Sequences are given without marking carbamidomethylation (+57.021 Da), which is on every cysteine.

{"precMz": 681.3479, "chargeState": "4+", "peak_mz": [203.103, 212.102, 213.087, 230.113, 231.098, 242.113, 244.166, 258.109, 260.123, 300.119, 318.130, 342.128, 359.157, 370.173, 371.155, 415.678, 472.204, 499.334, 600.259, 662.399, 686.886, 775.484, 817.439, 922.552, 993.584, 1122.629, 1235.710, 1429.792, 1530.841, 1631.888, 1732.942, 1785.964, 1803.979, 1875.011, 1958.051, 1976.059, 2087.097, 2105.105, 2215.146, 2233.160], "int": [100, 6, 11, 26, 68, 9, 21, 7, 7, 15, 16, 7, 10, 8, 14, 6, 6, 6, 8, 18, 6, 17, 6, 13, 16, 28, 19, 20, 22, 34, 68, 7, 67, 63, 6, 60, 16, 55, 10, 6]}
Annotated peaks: 244.166 -> y2 +PK, 499.334 -> y4 +RV, 662.399 -> y5 +Y, 775.484 -> y6 +L, 922.552 -> y7 +F, 993.584 -> y8 +A, 1122.629 -> y9 +E, 1235.710 -> y10 +L, 686.886 -> y11++ +H, 1429.792 -> y12 +G, 1530.841 -> y13 +T, 1631.888 -> y14 +T, 1732.942 -> y15 +T, 1803.979 -> y16 +A, 1875.011 -> y17 +A, 1976.059 -> y18 +T, 2105.105 -> y19 +E, 2233.160 -> y20 +Q, 231.098 -> b2 +TE, 318.130 -> b3 +S, 1785.964 -> y16-H2O, 1958.051 -> y18-H2O, 2087.097 -> y19-H2O, 2215.146 -> y20-H2O, 213.087 -> b2-H2O, 300.119 -> b3-H2O, 371.155 -> b4-H2O, 472.204 -> b5-H2O, 600.259 -> b6-H2O, 203.103 -> a2, 212.102 -> internal TQ-H2O, 230.113 -> internal TQ, 242.113 -> internal SAT-H2O, 258.109 -> internal QE, 260.123 -> internal SAT, 359.157 -> internal TQE
Leading candidate: TESATQETAATTTGHLEAFLYRVPK
Confidence in the match: 99%
Alternative assignments: nothing close
PTMs: none | Calculated monoisotopic mass: 2721.3610 Da | Mass error: +0.6 ppm | Bonds covered: 20 of 24 | Protein's organism: Nitrososphaera viennensis | Stretches of unproven order: T1-E2, A4-T5, R22-V23, P24-K25

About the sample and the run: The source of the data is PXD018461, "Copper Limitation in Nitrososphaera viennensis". The origin of the sample is Nitrososphaera viennensis EN76. Conditions of this sample: strain: EN76; material: cells; treatment: copper limitation (TETA chelator); time: 13 days; extract: TRIzol protein extract. Proteolysis was carried out with trypsin. The instrument used was Q Exactive Plus. Fragment peaks have been charge-reduced to 1+ wherever their charge could be determined.